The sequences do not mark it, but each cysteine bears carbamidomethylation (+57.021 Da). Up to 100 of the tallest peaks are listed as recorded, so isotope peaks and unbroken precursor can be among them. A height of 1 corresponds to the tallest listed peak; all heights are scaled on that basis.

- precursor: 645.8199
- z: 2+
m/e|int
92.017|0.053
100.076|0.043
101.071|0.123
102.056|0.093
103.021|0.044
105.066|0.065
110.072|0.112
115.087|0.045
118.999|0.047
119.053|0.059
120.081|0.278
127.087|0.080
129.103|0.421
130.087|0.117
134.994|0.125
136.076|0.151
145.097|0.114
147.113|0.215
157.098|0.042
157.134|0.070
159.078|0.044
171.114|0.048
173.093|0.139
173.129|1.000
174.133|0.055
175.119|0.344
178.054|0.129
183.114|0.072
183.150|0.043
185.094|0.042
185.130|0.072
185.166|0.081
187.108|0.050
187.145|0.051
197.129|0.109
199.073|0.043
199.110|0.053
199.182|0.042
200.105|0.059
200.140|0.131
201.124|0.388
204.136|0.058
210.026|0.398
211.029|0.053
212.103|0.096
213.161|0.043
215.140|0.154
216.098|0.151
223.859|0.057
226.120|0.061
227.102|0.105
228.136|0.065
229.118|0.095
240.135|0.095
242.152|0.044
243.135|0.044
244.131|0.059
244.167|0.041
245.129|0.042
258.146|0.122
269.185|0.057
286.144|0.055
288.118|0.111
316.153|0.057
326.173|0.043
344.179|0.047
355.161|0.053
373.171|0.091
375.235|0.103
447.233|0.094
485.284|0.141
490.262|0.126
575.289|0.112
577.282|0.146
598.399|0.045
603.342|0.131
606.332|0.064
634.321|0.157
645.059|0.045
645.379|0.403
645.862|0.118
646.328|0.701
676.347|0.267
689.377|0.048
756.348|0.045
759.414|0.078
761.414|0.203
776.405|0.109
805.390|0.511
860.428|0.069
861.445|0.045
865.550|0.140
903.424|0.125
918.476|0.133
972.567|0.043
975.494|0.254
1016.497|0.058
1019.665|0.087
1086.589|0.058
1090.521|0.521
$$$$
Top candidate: SIDGIEVCLER
ID confidence: very high, 99%
Other candidates: none close
Elemental formula: C53H91N15O20S
Theoretical neutral mass: 1289.6286 Da
Precursor error: -2.6 ppm
Intensity explained: 31%
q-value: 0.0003
From protein: UBP3-associated protein BRE5 (BRE5, P53741)
Location: 474-484
Residues the ladder does not order: S1-I2, C8-E10
Labelled peaks: 175.119 is y1, 577.282 is y4, 676.347 is y5, 805.390 is y6, 918.476 is y7, 975.494 is y8, 1090.521 is y9, 201.124 is b2, 316.153 is b3, 373.171 is b4, 183.114 is b2-H2O, 355.161 is b4-H2O, 173.129 is a2, 102.056 is Imm-E, 174.133 is a2 isotope

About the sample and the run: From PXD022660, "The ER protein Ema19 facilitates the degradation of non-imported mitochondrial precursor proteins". The study's record names Chlamydomonas reinhardtii and Saccharomyces cerevisiae. Sample details: material: cell lysate; medium: full medium with 2% glucose; extract: GFP-Trap co-immunoprecipitation, on-bead tryptic digest. Protease used: trypsin. Spectra were acquired on Q Exactive HF. These are deconvoluted peaks, so an ion of higher charge, the precursor included, can appear at its 1+ m/z.